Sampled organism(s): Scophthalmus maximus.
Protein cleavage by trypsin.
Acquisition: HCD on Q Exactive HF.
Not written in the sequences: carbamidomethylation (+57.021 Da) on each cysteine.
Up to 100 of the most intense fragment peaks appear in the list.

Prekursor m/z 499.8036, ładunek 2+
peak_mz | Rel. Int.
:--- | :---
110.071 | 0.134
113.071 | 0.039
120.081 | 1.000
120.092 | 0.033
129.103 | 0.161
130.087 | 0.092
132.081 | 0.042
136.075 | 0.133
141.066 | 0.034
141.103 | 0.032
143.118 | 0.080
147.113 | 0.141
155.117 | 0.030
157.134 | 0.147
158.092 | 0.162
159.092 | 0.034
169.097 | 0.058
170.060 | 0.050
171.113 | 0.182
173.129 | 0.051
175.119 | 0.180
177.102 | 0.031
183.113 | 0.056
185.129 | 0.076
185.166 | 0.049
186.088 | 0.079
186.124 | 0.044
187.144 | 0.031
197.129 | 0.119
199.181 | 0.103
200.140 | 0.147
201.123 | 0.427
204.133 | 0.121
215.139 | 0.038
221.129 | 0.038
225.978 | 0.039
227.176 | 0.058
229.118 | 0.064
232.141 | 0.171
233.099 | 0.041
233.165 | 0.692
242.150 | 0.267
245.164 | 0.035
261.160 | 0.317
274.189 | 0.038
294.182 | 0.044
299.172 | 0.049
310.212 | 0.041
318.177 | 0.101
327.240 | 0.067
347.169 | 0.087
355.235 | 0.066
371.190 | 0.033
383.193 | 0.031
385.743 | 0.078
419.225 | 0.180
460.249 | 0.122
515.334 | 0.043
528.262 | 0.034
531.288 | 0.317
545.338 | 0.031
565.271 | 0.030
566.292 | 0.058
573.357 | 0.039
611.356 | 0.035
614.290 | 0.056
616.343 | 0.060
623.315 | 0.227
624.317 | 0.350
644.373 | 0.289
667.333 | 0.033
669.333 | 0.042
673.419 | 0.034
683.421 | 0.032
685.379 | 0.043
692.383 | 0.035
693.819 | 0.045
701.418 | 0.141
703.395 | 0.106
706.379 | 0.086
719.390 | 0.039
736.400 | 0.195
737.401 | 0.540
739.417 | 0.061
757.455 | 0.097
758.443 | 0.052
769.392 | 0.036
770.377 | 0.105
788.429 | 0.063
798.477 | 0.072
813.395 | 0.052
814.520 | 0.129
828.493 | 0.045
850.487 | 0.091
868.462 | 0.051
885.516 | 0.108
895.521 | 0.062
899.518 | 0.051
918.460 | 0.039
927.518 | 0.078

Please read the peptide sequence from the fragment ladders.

Neutral mass 997.593 Da (precursor m/z 499.8036, 2+).

y ions read from the C-terminal end; the starting point is water plus a proton (19.018):
y1 175.119: +156.101 = R
y2 232.141: +57.022 = G
y3 347.169: +115.028 = possibly D
y4 460.249: +113.080 = L/I
y5 531.288: +71.039 = A
y6 644.373: +113.085 = L/I
y7 757.455: +113.082 = L/I
y8 828.493: +71.038 = A
y9 885.516: +57.023 = G
Step from the final y ion to the whole peptide (MH+): 113.08 = L/I

The b series is read from the N-terminus and starts from a proton (1.007):
b2 171.113: +170.106 = a mass that would fit A + V, or G + L/I
b3 242.150: +71.037 = A
b4 355.235: +113.085 = L/I

These steps get as far as LGALLAL[gap 115.028]GR, leaving the gaps open. Leu and Ile weigh the same, so both are written L.

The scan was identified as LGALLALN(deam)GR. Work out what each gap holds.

115.028 Da is N(deam), whose residues add up to 115.027.
Whole peptide: calculated 997.592 Da, measured 997.593.

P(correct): 99%
Interpreted peaks: y5 531.288 | y6 644.373 | b3 242.150 | b2 171.113 | y1 175.119 | y2 232.141 | y1-NH3 158.092 | y4 460.249 | y9 885.516 | y7 757.455 | y3 347.169 | a2 143.118 | a4 327.240 | b4 355.235 | y8 828.493